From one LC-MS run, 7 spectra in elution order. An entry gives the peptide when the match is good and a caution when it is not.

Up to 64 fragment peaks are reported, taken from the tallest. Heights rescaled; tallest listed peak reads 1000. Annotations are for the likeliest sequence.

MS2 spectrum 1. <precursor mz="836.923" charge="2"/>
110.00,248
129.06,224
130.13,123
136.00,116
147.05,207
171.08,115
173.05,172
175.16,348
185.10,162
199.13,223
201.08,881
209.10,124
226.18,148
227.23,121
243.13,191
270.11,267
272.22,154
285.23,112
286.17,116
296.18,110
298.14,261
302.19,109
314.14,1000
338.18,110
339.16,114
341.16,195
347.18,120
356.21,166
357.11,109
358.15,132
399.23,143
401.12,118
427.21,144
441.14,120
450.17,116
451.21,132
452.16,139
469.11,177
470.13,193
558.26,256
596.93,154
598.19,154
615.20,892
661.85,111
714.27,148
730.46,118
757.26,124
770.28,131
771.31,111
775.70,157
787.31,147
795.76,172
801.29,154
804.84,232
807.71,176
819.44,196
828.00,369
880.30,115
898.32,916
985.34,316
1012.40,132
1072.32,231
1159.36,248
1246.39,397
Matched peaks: 147.05: y1 +K, 347.18: y3 +EA, 558.26: y5 +PN, 615.20: y6 +G, 714.27: y7 +V, 801.29: y8 +S, 401.12: y8++, 898.32: y9 +P, 985.34: y10 +S, 1072.32: y11 +S, 1159.36: y12 +S, 1246.39: y13 +S, 201.08: b2 +AE, 314.14: b3 +L, 427.21: b4 +L, 129.06: y1-H2O, 598.19: y6-NH3, 880.30: y9-H2O, 296.18: b3-H2O, 757.26: b8-H2O, 173.05: a2, 286.17: a3, 399.23: a4, 828.00: precursor-H2O++
What it could be:
1) AELLSSSSPSVGPNEAK [99%]
Molecular formula: C70H117N19O28

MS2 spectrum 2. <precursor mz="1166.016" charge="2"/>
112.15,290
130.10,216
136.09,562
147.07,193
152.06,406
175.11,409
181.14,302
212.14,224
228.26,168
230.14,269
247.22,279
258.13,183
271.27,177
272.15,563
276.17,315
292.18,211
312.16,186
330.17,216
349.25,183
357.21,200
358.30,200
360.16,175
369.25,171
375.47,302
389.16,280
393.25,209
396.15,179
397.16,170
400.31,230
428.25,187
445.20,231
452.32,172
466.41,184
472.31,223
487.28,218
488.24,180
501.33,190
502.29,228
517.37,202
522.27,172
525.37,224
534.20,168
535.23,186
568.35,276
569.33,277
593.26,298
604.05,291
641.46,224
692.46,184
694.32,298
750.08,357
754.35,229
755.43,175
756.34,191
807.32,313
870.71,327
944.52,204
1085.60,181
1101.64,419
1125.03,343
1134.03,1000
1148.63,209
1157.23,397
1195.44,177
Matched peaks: 147.07: y1 +K, 276.17: y2 +E, 593.26: y5 +STE, 694.32: y6 +T, 807.32: y7 +I, 944.52: y8 +H, 692.46: y11++ +EYM(+15.99), 756.34: y13++ +GA, 230.14: b2 +QT, 393.25: b3 +Y, 130.10: y1-NH3, 258.13: y2-H2O, 212.14: b2-H2O, 535.23: b4-H2O, 1157.23: precursor-H2O++, 136.09: Imm-Y
What it could be:
1) QTYC(+57.02)GPIGAEYM(+15.99)HITSTEEK [99%]
Molecular formula: C99H151N25O36S2

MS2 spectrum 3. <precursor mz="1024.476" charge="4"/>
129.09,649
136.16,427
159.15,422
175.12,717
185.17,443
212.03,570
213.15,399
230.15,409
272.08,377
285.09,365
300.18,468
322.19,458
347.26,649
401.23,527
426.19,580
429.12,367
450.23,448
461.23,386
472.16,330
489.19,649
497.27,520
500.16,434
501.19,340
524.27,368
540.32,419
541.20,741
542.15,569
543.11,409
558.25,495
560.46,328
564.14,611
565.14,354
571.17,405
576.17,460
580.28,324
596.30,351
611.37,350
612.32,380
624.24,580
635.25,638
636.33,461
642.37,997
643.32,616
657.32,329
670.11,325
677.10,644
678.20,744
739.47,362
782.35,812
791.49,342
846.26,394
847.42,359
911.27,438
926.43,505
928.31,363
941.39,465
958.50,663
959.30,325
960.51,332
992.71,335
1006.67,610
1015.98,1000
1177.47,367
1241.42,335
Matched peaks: 175.12: y1 +R, 322.19: y2 +M(+15.99), 450.23: y3 +Q, 564.14: y4 +N, 635.25: y5 +A, 782.35: y6 +M(+15.99), 1241.42: y10, 642.37: b5, 739.47: b6 +P, 136.16: Imm-Y, 159.15: Imm-W
What it could be:
1) KLWLTPSQQTDGINPDVNATPGGYNSVSDEQM(+15.99)ANQM(+15.99)R [90%]
Molecular formula: C171H268N50O63S2

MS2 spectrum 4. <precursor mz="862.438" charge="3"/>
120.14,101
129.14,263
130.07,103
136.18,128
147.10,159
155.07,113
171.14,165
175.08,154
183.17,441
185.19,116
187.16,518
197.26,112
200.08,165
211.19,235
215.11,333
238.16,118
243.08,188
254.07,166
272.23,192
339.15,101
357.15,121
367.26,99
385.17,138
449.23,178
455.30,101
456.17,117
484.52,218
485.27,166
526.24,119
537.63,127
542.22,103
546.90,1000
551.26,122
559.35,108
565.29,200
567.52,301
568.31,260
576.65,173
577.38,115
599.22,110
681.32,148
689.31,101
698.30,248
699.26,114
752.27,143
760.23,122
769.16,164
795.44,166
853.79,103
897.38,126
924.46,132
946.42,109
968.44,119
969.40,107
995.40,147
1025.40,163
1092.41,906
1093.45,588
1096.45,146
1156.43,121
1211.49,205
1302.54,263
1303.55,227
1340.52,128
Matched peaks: 147.10: y1 +K, 551.26: y4 +FAW, 995.40: y9, 1092.41: y10 +P, 546.90: y10++, 1302.54: y12 +PI, 243.08: b2 +IE, 599.22: b5 +QNN, 698.30: b6 +V, 769.16: b7 +A, 897.38: b8 +Q, 968.44: b9 +A, 129.14: y1-H2O, 681.32: b6-NH3, 752.27: b7-NH3, 215.11: a2, 120.14: Imm-F, 699.26: b6 M+1, 1093.45: y10 M+1, 1303.55: y12 M+1
What it could be:
1) IEQNNVAQATTIPIPGSNGEFAWK [98%]
Molecular formula: C115H177N31O37

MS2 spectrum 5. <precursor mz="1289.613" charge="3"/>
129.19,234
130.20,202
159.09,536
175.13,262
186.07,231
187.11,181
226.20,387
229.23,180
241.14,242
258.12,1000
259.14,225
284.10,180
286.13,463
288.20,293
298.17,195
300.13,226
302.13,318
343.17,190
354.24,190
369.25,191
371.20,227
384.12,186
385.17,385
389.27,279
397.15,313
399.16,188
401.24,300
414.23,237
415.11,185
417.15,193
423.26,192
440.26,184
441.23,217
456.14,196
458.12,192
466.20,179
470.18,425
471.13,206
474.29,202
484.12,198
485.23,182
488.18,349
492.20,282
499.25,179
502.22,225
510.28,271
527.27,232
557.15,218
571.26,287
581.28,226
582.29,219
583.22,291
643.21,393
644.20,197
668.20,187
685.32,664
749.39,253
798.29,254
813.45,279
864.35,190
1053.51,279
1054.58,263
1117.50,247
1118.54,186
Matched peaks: 175.13: y1 +R, 389.27: y3 +IT, 397.15: y7++, 864.35: y8 +A, 1117.50: y11 +GPV, 286.13: b2 +WV, 401.24: b3 +D, 488.18: b4 +S, 371.20: y3-H2O, 470.18: b4-H2O, 813.45: b7-H2O, 258.12: a2, 159.09: Imm-W, 1118.54: y11 M+1
What it could be:
1) WVDSITEAWAM(+15.99)DNDAPKPYQAGTWGPVASVAM(+15.99)ITR [60%]

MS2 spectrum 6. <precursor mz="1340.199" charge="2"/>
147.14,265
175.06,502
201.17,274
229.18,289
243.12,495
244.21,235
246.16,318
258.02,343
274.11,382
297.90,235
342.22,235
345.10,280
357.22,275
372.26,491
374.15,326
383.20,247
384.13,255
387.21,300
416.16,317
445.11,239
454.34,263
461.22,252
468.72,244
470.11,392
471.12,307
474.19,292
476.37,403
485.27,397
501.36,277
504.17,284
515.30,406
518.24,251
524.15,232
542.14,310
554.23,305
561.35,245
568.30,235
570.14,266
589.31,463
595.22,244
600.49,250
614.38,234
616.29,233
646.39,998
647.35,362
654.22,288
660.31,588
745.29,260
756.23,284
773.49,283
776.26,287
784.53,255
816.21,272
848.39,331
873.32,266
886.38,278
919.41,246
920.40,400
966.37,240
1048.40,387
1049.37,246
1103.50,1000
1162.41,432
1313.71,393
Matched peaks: 147.14: y1 +K, 515.30: y5, 1103.50: y10, 1313.71: y12 +PI, 274.11: b3 +AAM, 387.21: b4 +L, 616.29: b6 +QT, 873.32: b9 +GEA, 201.17: y2-NH3, 568.30: y6-H2O, 246.16: a3
What it could be:
1) AAMLQTGEAQFAFPIPYEQAALLAK [90%]
Molecular formula: C124H191N29O35S

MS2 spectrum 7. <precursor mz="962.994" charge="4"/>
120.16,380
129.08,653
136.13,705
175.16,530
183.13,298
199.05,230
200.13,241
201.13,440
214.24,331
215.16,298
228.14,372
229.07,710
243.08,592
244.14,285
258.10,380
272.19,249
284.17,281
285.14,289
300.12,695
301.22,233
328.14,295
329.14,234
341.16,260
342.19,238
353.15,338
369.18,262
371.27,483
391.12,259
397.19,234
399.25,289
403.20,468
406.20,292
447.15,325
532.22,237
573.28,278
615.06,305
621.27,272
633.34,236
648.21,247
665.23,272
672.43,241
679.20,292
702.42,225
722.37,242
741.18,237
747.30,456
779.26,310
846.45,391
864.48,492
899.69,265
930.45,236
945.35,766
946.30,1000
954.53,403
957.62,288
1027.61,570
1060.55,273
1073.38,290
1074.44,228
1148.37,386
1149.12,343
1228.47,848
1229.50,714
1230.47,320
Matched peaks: 175.16: y1 +R, 403.20: y3 +ID, 532.22: y4 +E, 633.34: y5 +T, 747.30: y6 +N, 846.45: y7 +V, 1060.55: y9 +DV, 1228.47: y11 +PA, 1148.37: y20++, 229.07: b2 +LD, 300.12: b3 +A, 399.25: b4 +V, 200.13: b4++, 1073.38: b9, 201.13: a2, 272.19: a3 or y2-H2O, 930.45: a8 or b25+++, 945.35: y8 or y17++, 136.13: Imm-Y, 1074.44: b9 M+1, 1229.50: y11 M+1
What it could be:
1) LDAVYQMHDVVGLINQYYGLSLKPADVVNTEIDR [99%]
Molecular formula: C172H270N44O54S

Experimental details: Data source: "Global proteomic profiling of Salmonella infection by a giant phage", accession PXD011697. Sample: Salmonella phage SPN3US. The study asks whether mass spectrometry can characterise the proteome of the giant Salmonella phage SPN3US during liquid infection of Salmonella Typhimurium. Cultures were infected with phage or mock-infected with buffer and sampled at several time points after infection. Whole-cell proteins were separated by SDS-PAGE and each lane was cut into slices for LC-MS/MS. Sample conditions: material: cells; medium: M9CA medium with glucose. The peptides come from proteins digested with trypsin. Measured on Orbitrap Fusion Lumos. Fragment m/z values are accurate only to about 0.5.